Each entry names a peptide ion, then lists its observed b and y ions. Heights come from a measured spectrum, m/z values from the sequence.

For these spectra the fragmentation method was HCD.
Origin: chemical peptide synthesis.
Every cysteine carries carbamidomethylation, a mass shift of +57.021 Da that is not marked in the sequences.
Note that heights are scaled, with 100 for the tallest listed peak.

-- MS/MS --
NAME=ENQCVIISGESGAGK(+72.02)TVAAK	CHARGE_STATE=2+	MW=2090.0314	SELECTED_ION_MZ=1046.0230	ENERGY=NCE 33
# m/z  Rel. Int.  Ion
1234.63  100  y13+
1347.71  73  y14+
1460.80  43  y15+
1147.60  42  y12+
489.30  36  y5+
961.53  35  y10+
289.19  30  y3+
746.44  28  y7+
372.15  27  b3+
388.26  19  y4+
874.50  18  y9+
1559.86  17  y16+
218.15  12  y2+
147.11  11  y1+
817.48  11  y8+
689.42  9  y6+
1090.57  7  y11+
244.09  7  b2+

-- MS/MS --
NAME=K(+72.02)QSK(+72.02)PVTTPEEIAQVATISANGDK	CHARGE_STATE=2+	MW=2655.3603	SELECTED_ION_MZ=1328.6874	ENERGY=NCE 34
# m/z  Rel. Int.  Ion
329.18  100  b2+
591.27  54  y6+
876.44  40  y9+
416.21  38  b3+
1642.83  30  y16+
805.41  23  y8+
616.33  19  b4+
1174.61  19  y12+
433.20  17  y4+
975.51  15  y10+
504.24  14  y5+
704.36  12  y7+
1103.57  10  y11+
319.16  6  y3+
147.11  6  y1+

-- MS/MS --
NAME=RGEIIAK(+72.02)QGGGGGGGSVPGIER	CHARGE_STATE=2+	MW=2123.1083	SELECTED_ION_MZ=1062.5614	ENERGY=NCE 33
# m/z  Rel. Int.  Ion
175.12  100  y1+
571.32  60  y5+
1553.80  43  b17+
1555.78  33  y17+
1950.00  31  b21+
1156.57  30  y14+
343.17  20  b3+
1284.63  18  y15+
840.49  17  b7+
1484.75  14  y16+
1968.01  14  y21+
968.55  13  b8+
569.34  13  b5+
640.38  13  b6+
1454.73  12  b16+
1099.55  11  y13+
670.39  10  y6+
1781.95  9  y19+
1196.64  9  b12+
456.26  9  b4+
928.48  8  y10+
1082.60  8  b10+
1042.53  8  y12+
985.51  7  y11+
1668.87  7  y18+
1707.88  7  b19+
214.13  6  b2+
304.16  6  y2+
1310.68  5  b14+

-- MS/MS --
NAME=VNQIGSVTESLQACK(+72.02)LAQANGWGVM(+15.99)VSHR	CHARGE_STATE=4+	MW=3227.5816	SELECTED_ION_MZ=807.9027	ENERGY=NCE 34
# m/z  Rel. Int.  Ion
342.18  100  b3+
801.40  84  y7+
987.48  65  y8+
399.21  53  y3+
714.84  50  y13++
1158.55  48  y10+
1229.58  47  y11+
1044.50  46  y9+
175.12  37  y1+
645.31  37  y5+
455.26  33  b4+
1357.64  33  y12+
1428.68  32  y13+
214.12  31  b2+
771.39  30  y14++
871.44  27  y15++
744.38  24  y6+
312.18  22  y2+
498.28  21  y4+
844.41  20  y22+++
679.33  17  y12++
698.38  16  b7+
615.30  14  y11++
599.31  13  b6+
900.96  13  b16++
1015.51  12  b10+
1541.76  10  y14+
1459.21  10  b27++
1487.72  10  b14+
579.78  9  y10++
658.32  7  y17+++
522.76  7  y9++
1256.65  7  b12+
928.47  6  b9+
512.28  5  b5+
1327.69  5  b13+
799.43  5  b8+
401.21  4  y7++
453.22  3  y12+++

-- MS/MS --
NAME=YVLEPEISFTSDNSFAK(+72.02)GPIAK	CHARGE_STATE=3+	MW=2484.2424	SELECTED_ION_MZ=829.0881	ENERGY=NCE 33
# m/z  Rel. Int.  Ion
1306.66  100  y12+
147.11  10  y1+
485.31  7  y5+
263.14  6  b2+
653.84  5  y12++
218.15  3  y2+
756.46  3  y7+
428.29  3  y4+
685.42  3  y6+
376.22  2  b3+
1029.49  2  b18++
903.53  1  y8+
990.56  1  y9+

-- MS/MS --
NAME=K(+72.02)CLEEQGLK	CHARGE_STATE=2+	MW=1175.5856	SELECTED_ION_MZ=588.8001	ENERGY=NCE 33
# m/z  Rel. Int.  Ion
147.11  100  y1+
816.45  23  y7+
703.36  17  y6+
459.21  11  b7++
515.75  9  b8++
574.32  9  y5+
445.28  9  y4+
732.32  8  b5+
260.20  7  y2+
317.22  6  y3+